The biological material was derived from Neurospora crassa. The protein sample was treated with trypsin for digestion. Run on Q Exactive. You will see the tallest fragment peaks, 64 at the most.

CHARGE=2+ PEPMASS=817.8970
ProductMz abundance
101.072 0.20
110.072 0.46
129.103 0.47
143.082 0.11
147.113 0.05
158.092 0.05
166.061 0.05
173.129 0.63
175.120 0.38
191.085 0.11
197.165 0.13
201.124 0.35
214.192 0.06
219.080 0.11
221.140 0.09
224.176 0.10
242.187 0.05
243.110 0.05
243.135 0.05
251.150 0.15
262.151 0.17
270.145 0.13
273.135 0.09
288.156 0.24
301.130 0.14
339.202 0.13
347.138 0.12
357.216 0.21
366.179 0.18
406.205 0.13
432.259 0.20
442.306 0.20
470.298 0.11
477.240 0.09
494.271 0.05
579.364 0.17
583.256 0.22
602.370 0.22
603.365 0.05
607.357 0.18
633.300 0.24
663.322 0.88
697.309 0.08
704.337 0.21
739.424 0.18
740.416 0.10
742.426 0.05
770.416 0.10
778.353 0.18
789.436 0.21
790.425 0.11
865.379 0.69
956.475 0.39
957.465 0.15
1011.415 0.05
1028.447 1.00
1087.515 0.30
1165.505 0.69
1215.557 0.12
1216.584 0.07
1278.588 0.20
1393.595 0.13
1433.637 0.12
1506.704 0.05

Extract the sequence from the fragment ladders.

Precursor m/z 817.8970, charge 2+, neutral mass 1633.779 Da.

The y ions, taken from the C-terminus, build up from water plus a proton (19.018):
y1 175.120: +156.102 = R
y2 262.151: +87.031 = S
y4 406.205: +144.054 = a gap that fits G + S (order open)
y5 477.240: +71.035 = A
y6 663.322: +186.082 = W
y7 778.353: +115.031 = D
y8 865.379: +87.026 = S
y9 1028.447: +163.068 = Y
y10 1165.505: +137.058 = H
y11 1278.588: +113.083 = L/I
y12 1393.595: +115.007 = D
Gap from the last y ion to MH+: 241.19 = a gap that fits K + L/I (order open)

The b series is read from the N-terminus and starts from a proton (1.007):
b2 242.187: +241.180 = a gap that fits K + L/I (order open)
b3 357.216: +115.029 = D
b4 470.298: +113.082 = L/I
b5 607.357: +137.059 = H
b6 770.416: +163.059 = Y

Combined: {241.180}DLHYSDWA{144.054}SR. These steps give only the mass of each gap. L is written for L/I.

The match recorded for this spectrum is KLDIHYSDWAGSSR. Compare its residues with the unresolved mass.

Gap 241.180 -> KL (241.179)
Gap 144.054 -> GS (144.053)
Calculated mass 1633.785 Da; observed 1633.779 Da.

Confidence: 0.99
Peak identities: H immonium 110.072, y1-NH3 158.092, y1 175.120, a2 214.192, b2-H2O 224.176, b2 242.187, int(IH) 251.150, y2 262.151, int(HY-CO) 273.135, int(HY) 301.130, b3-H2O 339.202, b3 357.216, int(DIH) 366.179, y4 406.205, a4 442.306, b4 470.298, y5 477.240, a5 579.364, y10^2+ 583.256, b5 607.357, y6 663.322, y12^2+ 697.309, a6 742.426, b6 770.416, y7 778.353, y8 865.379, y9-NH3 1011.415, y9 1028.447, y10 1165.505, y11 1278.588, y12 1393.595, y13 1506.704